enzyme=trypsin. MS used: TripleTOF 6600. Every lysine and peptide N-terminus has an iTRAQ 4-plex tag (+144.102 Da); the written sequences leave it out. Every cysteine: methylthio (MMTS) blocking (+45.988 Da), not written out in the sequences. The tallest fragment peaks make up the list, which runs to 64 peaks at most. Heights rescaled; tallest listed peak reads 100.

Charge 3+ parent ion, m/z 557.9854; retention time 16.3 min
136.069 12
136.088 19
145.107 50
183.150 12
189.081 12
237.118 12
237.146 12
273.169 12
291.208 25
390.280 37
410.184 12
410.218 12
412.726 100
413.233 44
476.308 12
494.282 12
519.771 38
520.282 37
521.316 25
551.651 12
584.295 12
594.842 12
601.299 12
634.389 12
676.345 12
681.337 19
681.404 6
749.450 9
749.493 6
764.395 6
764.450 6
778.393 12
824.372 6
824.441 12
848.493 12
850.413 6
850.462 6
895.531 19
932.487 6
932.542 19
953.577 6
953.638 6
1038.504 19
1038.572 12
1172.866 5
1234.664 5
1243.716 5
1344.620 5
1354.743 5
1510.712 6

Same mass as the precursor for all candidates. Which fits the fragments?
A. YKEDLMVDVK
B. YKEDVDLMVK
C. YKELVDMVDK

(B)
Count the b and y ions that match: 5 for A, 10 for B and 2 for C.

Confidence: 99%
Ion assignments: 145.11 tag ion, 291.21 y1, 390.28 y2, 412.73 b4 2+, 413.23 b4 2+ isotope, 519.77 b6 2+, 521.32 y3, 634.39 y4, 681.40 a3, 749.45 y5, 824.44 b4, 848.49 y6, 1038.50 b6